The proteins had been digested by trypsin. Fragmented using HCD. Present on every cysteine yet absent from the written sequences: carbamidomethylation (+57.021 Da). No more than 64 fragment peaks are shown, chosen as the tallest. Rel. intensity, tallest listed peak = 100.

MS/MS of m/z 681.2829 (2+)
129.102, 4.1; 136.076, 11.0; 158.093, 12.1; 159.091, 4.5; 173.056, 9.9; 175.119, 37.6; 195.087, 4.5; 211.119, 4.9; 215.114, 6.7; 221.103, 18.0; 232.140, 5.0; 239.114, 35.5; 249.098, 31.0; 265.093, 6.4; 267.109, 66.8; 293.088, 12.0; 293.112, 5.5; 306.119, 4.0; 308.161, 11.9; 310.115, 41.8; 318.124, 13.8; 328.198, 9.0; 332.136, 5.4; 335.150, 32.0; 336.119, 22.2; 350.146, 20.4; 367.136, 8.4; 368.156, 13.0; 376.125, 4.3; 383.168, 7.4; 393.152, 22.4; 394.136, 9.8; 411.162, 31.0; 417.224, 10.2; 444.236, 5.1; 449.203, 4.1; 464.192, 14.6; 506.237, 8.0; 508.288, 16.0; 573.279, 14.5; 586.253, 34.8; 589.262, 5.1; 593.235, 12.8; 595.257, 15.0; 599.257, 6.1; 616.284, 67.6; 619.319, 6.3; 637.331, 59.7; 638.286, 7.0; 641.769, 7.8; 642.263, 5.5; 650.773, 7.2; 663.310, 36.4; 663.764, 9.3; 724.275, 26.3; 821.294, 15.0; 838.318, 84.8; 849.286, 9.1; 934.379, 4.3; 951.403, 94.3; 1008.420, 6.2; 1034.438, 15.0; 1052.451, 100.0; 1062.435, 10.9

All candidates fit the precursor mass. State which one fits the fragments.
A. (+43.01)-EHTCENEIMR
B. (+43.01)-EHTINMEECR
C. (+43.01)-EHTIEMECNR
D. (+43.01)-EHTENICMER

Option B: (+43.01)-EHTINMEECR.

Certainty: confident
Identified fragments: 158.093: y1-NH3, 173.056: b1, 175.119: y1, 211.119: internal-HT-CO, 221.103: internal-HT-H2O, 239.114: internal-HT, 310.115: b2, 318.124: y2-NH3, 335.150: y2, 383.168: a3, 393.152: b3-H2O, 411.162: b3, 464.192: y3, 506.237: b4-H2O, 586.253: y9-H2O(2+), 593.235: y4, 595.257: y9(2+), 638.286: b5, 724.275: y5, 821.294: y6-NH3, 838.318: y6, 934.379: y7-NH3, 951.403: y7, 1034.438: y8-H2O, 1052.451: y8